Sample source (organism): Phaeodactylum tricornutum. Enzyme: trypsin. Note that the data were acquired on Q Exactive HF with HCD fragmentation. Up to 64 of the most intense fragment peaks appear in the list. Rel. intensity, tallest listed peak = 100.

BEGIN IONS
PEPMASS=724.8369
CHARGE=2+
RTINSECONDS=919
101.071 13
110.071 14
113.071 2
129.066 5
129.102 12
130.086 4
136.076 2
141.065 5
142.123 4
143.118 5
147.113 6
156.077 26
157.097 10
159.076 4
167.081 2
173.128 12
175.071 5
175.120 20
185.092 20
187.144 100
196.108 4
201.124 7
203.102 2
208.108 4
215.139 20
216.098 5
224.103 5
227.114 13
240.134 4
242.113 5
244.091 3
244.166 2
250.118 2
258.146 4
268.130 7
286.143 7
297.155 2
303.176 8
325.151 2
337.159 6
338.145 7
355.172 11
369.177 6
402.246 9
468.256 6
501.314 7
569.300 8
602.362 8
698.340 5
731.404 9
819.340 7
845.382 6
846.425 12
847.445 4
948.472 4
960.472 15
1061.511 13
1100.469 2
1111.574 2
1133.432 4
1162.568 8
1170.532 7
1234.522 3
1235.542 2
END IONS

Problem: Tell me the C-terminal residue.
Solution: The residue is histidine (H).

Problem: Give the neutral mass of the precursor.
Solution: 1447.659 Da; that is (m/z − 1.00728) times 2.

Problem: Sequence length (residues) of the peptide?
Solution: The peptide is 13 residues long.

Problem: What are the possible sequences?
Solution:
1. TISSSQM[+15.9949]ETIQAH, probability 99%

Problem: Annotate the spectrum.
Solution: a2 at 187.144, y1 at 156.077, b2 at 215.139, Imm-H at 110.071, y2 at 227.114, Imm-Q at 101.071, y3 at 355.172, y5 at 569.300, y3-NH3 at 338.145, y11-CH4SO at 1170.532, y4 at 468.256, y7 at 845.382, y3-H2O at 337.159, y6 at 698.340